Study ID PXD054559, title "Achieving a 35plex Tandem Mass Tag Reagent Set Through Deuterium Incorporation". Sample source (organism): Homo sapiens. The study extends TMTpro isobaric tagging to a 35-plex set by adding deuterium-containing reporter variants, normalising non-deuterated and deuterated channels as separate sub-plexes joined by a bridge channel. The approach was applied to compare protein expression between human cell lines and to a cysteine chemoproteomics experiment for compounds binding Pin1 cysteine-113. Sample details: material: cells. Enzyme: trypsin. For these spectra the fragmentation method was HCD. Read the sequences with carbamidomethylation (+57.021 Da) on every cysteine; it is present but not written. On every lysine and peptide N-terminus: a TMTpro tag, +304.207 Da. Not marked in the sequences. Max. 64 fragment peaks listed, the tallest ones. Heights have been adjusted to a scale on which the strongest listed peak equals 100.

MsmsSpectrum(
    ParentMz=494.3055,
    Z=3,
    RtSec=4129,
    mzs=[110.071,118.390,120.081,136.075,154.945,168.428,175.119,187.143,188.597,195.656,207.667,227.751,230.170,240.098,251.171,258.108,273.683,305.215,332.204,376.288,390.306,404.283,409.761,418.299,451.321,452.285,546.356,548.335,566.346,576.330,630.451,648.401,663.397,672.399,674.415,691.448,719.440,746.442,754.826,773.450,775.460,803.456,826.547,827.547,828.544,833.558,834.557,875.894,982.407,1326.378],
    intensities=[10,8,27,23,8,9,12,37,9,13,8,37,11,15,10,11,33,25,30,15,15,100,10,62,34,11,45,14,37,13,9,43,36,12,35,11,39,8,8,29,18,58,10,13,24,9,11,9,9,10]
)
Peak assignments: 451.321 (y_1), 566.346 (y_2), 663.397 (y_3), 332.204 (y_3++), 404.283 (b_1), 648.401 (b_3), 719.440 (b_4), 548.335 (y_2-H2O), 376.288 (a_1), 691.448 (a_4), 120.081 (F immonium), 305.215 (cleaved tag)
Proposed sequence: VPFAVPDK, 99%
Mods: only the fixed ones | Elemental formula: C58[13C]14H115N11[15N]4O17 | Monoisotopic mass: 1479.8946 Da | Precursor error: +0.0 ppm | Matched intensity: 38% | Measured neutral mass: 1479.895 Da | Residues the ladder does not order: P2-F3